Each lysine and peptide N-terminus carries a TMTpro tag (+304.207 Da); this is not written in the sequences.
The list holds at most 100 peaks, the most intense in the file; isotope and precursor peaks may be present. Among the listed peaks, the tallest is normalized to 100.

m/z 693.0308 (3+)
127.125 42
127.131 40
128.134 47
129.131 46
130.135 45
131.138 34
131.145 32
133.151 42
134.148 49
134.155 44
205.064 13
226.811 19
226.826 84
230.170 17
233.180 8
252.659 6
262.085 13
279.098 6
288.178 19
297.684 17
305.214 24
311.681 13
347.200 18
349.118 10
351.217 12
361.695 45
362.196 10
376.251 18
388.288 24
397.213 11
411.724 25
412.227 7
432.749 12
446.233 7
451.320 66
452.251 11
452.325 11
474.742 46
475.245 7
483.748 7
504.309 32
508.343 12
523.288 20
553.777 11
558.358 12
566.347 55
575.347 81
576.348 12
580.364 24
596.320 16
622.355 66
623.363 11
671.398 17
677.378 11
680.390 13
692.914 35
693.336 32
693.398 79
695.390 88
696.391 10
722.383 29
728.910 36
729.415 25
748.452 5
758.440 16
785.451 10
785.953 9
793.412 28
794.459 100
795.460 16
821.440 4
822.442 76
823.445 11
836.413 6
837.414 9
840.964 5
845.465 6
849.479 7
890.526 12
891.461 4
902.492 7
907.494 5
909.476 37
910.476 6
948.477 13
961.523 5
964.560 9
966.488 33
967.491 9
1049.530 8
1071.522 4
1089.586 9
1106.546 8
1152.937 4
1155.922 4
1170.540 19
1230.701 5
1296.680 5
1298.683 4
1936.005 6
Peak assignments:
451.320,y1
566.347,y2
695.390,y3
794.459,y4
964.560,y6
452.251,b1
523.288,b2
622.355,b3
822.442,b5
909.476,b6
966.488,b7
1170.540,b9
677.378,y3-H2O
558.358,b3-CH4SO
758.440,b5-CH4SO
845.465,b6-CH4SO
891.461,b6-H2O
902.492,b7-CH4SO
948.477,b7-H2O
1049.530,b8-CH4SO
1106.546,b9-CH4SO
205.064,internal GM[Oxidation]
262.085,internal GM[Oxidation]G
349.118,internal SGM[Oxidation]G
305.214,tag ion
127.125,reporter
127.131,reporter
128.134,reporter
129.131,reporter
130.135,reporter
131.138,reporter
131.145,reporter
133.151,reporter
134.148,reporter
134.155,reporter
452.325,y1 iso1
623.363,b3 iso1
696.391,y3 iso1
795.460,y4 iso1
823.445,b5 iso1
910.476,b6 iso1
967.491,b7 iso1
Rank 1: M[Oxidation]AVAESGM[Oxidation]GIVEDK
Match confidence: very high, 99%
Error: -1.1 ppm
Bond coverage: 12 of 13
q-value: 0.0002
Neutral mass: 2076.071 Da
Residues whose order the peaks leave open: A4-E5

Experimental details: Proteins were cut into peptides with trypsin. Mass spectrometer used: Orbitrap Fusion Lumos.